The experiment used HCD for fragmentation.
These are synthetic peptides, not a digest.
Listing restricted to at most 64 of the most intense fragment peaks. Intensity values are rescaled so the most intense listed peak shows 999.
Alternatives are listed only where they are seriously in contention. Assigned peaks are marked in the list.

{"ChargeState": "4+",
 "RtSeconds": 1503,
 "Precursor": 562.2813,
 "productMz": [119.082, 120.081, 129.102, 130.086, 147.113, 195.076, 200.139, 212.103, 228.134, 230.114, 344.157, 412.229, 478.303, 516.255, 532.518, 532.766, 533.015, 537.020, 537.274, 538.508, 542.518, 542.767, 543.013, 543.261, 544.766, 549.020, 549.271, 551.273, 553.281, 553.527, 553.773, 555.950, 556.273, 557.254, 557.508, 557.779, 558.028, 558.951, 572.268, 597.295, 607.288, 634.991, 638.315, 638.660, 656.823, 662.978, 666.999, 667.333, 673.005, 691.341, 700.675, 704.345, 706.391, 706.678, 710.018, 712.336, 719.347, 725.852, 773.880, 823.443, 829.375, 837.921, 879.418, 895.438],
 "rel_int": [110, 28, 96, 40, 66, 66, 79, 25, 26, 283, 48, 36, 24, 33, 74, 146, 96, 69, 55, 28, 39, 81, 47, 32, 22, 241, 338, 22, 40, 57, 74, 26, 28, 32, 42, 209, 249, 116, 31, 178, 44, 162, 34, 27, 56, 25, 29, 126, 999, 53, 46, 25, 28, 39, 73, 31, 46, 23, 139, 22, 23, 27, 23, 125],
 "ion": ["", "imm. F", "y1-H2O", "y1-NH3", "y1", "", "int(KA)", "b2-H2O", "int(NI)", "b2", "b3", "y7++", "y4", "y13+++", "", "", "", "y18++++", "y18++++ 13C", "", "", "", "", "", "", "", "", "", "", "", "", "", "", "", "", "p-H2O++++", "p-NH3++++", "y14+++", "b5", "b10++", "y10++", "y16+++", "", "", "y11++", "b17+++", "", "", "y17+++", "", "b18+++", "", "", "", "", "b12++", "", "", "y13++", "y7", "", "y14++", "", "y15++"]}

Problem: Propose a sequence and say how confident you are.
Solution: {"TQNIDKPHVC[Carbamidomethyl]TEC[Carbamidomethyl]GKAFLK": "99%"}